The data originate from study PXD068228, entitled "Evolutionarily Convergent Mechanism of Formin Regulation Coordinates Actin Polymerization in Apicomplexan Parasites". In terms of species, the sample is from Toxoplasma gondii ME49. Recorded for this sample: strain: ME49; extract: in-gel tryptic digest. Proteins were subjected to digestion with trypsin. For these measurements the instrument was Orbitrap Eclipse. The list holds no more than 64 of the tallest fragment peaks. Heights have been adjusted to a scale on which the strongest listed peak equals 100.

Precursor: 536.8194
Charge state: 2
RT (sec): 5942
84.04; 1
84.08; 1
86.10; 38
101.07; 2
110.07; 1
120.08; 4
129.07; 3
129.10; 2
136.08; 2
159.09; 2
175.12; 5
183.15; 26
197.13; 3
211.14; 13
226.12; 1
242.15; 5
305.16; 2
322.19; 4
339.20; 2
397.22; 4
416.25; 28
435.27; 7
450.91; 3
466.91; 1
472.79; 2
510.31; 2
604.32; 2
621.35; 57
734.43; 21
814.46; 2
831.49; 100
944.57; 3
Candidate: GALPIWLFR (0.99)
Monoisotopic mass: 1071.6229 Da
Precursor mass error: +1.2 ppm
Explained intensity: 96%
Backbone bonds with an ion: 7 of 8
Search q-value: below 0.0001
Residues the ladder does not order: G1-A2
Ion assignments: 831.49: y6; 621.35: y4; 86.10: imm(L/I); 416.25: y6 2+; 183.15: int LP-CO; 734.43: y5; 211.14: int LP; 435.27: y3; 175.12: y1; 242.15: b3; 397.22: int PIW; 322.19: y2; 120.08: imm(F); 944.57: y7; 129.07: b2; 814.46: y6-NH3; 101.07: a2; 159.09: imm(W); 510.31: int LPIW; 305.16: y2-NH3; 604.32: y4-NH3; 339.20: b4; 472.79: y7 2+